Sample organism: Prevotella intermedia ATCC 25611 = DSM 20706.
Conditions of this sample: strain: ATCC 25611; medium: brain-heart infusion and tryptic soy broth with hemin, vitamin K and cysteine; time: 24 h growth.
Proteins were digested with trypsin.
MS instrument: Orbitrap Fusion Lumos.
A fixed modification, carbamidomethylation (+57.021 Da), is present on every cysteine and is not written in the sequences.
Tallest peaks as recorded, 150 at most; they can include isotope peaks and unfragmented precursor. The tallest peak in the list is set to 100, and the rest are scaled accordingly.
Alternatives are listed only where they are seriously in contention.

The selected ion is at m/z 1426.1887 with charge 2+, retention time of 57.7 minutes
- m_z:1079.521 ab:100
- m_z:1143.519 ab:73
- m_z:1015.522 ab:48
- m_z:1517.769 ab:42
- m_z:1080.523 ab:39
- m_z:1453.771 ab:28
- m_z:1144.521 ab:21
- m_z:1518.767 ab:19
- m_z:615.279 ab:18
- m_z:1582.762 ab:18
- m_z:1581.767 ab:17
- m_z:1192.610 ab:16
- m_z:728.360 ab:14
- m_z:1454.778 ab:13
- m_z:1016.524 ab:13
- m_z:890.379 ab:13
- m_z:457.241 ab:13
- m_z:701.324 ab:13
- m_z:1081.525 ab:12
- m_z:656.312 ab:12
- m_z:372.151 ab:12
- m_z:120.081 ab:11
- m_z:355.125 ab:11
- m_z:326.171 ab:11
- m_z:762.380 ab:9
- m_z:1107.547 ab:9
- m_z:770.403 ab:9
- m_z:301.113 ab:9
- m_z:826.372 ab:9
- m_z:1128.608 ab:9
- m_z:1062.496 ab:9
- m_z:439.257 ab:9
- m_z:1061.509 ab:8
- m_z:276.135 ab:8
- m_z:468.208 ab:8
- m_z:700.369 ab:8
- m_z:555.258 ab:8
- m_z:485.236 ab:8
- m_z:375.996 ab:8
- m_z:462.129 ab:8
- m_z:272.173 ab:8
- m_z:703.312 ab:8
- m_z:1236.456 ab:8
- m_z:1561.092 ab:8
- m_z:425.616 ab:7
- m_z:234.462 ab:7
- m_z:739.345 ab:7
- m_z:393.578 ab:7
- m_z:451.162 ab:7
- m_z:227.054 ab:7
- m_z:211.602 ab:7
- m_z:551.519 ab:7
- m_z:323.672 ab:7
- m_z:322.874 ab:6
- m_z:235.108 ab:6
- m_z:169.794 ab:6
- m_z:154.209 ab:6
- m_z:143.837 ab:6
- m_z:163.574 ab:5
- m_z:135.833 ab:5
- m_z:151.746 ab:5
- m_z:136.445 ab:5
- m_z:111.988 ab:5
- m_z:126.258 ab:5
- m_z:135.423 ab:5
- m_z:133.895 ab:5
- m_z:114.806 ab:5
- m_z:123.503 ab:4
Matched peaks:
ion	m/z
y4	555.258
y5 +T	656.312
y7 +SM(+15.99)	890.379
y10 +PGV	1143.519
y14	1581.767
b4	372.151
b5 +I	485.236
b10	1107.547
y2-H2O	276.135
y6-CH4SO	739.345
y7-CH4SO	826.372
y10-CH4SO	1079.521
y11-CH4SO	1192.610
y14-CH4SO	1517.769
b4-NH3	355.125
b5-NH3	468.208
b6-NH3	615.279
b7-NH3	728.360
a5	457.241
int(NEG)	301.113
int(PVE)	326.171
int(PVEI)	439.257
imm(F)	120.081
y10-CH4SO M+1	1080.523
y10-CH4SO M+2	1081.525
y10 M+1	1144.521
y14-CH4SO M+1	1518.767
y14 M+1	1582.762
ID: ANEGIFLSFQYPVEIPGVSM(+15.99)TNFM(+15.99)K (confidence 90%)
Calculated mass: 2850.3608 Da; Error: +0.7 ppm; Protein match: Fe-S cluster assembly ATPase SufC (sufC, A0A2D3NC24); Species: Prevotella intermedia; Observed mass: 2850.363 Da; Order taken from the database: A1-G4, F6-Q10, P12-I15, P16-V18, S19-M20, N22-K25